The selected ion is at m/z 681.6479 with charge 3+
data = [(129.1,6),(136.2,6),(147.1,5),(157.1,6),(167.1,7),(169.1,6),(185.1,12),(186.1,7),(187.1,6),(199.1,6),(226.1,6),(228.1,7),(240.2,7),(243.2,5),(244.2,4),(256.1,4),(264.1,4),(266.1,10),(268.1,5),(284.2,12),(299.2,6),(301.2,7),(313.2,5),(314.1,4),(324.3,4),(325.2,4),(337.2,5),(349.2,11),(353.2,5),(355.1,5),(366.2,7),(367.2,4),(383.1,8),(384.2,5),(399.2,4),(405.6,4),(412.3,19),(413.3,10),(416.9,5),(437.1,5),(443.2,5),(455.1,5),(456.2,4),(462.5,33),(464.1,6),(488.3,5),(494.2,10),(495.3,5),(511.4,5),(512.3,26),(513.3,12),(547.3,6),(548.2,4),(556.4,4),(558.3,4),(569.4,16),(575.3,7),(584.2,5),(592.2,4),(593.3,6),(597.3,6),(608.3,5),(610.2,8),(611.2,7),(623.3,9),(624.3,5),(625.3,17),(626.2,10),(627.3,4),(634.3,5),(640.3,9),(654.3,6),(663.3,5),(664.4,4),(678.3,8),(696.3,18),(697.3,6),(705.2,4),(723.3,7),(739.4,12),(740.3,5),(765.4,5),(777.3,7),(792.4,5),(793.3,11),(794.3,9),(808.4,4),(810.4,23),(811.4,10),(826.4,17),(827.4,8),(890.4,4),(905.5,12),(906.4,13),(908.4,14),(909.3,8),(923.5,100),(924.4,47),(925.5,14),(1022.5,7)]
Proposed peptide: S[+79.9663]PTDEIANLVPSVQYSDK (0.55); SPT[+79.9663]DEIANLVPSVQYSDK (0.40)
Taxon: Mus musculus
Measured neutral mass: 2041.922 Da
Fragment assignments (best match):
m/z 147.1: y1
m/z 349.2: y3
m/z 640.3: y5
m/z 739.4: y6
m/z 826.4: y7
m/z 923.5: y8
m/z 366.2: b3
m/z 610.2: b5
m/z 723.3: b6
m/z 908.4: b8
m/z 129.1: y1-H2O
m/z 494.2: y4-H2O
m/z 623.3: y5-NH3
m/z 808.4: y7-H2O
m/z 905.5: y8-H2O
m/z 906.4: y8-NH3
m/z 167.1: b2-H3PO4
m/z 268.1: b3-H3PO4
m/z 383.1: b4-H3PO4
m/z 592.2: b5-H2O
m/z 696.3: b7-H3PO4
m/z 810.4: b8-H3PO4
m/z 462.5: b9-H3PO4(2+) or y8(2+)
m/z 512.3: y4 or b5-H3PO4
m/z 625.3: b6-H3PO4 or y11(2+)
m/z 136.2: imm(Y)
m/z 697.3: b7-H3PO4+i
m/z 740.3: y6+i
m/z 811.4: b8-H3PO4+i
m/z 827.4: y7+i
m/z 909.3: b8+i
m/z 924.4: y8+i

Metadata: Species of origin: Mus musculus. Run on Orbitrap Fusion Lumos. Fragment tolerance: 0.5 m/z.